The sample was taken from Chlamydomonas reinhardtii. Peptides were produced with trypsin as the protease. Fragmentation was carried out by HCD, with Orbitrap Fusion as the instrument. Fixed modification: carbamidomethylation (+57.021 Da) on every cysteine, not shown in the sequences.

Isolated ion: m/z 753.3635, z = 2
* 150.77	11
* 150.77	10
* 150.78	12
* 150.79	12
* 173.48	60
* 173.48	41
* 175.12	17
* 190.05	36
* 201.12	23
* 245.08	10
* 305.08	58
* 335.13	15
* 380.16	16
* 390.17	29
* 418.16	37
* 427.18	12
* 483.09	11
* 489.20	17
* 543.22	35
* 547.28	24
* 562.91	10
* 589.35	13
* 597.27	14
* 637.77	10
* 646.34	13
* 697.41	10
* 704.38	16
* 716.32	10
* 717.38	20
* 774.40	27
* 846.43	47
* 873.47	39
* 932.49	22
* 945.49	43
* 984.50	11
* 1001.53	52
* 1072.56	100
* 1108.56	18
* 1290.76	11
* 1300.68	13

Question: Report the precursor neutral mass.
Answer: A neutral mass of 1504.712 Da follows from (m/z − 1.00728) × 2.

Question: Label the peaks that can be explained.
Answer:
- 175.12: y(1) +R
- 547.28: y(3) +WW
- 646.34: y(4) +V
- 717.38: y(5) +A
- 846.43: y(6) +E
- 945.49: y(7) +V
- 1108.56: y(8) +Y
- 380.16: b(4)-H2O
- 543.22: b(5)-H2O
- 335.13: int(GNY)

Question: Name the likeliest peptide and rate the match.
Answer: EPGNYVEAVWWR
Confidence: confident

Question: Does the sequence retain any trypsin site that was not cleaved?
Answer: No, none.

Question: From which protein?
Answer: Macrocin O-methyltransferase (CHLRE_09g417350v5, A0A2K3DG47), residues 262 to 273.

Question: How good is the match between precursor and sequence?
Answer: The deviation from the calculated m/z of 753.3622 is +1.7 ppm.

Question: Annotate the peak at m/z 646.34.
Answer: The m/z 646.34 peak is y(4), meaning the last 4 residues (VWWR), charge 1+.